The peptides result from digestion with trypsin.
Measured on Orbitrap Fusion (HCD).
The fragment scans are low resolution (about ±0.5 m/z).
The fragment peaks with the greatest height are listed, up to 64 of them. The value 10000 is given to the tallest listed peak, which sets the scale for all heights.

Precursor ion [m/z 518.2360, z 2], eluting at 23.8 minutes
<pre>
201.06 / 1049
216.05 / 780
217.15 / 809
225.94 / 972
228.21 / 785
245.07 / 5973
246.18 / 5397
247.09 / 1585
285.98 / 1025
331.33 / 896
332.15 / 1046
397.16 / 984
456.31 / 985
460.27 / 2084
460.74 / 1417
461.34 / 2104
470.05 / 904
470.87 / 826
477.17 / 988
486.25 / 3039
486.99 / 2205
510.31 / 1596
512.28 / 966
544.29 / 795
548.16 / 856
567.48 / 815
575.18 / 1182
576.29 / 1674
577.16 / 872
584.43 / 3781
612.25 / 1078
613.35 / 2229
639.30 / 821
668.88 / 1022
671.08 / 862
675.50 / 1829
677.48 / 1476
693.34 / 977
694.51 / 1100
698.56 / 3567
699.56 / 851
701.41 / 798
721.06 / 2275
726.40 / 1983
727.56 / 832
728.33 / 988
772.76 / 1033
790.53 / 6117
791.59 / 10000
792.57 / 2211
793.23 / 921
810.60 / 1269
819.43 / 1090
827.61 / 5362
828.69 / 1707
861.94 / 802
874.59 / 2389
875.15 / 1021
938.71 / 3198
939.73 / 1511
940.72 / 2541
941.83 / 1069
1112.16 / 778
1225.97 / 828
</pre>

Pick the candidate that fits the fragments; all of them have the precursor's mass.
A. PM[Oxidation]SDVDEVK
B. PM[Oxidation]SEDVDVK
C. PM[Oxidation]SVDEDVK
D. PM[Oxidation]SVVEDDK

Which one? B, PM[Oxidation]SEDVDVK. The matched b and y ions number 7 for A, 12 for B, 8 for C and 5 for D.

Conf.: almost certain
Assignments:
217.15  a2
245.07  b2
332.15  b3
460.27  y4
461.34  b4
470.05  y8^2
576.29  b5
675.50  b6
790.53  b7
791.59  y7
792.57  y7+i
938.71  y8
939.73  y8+i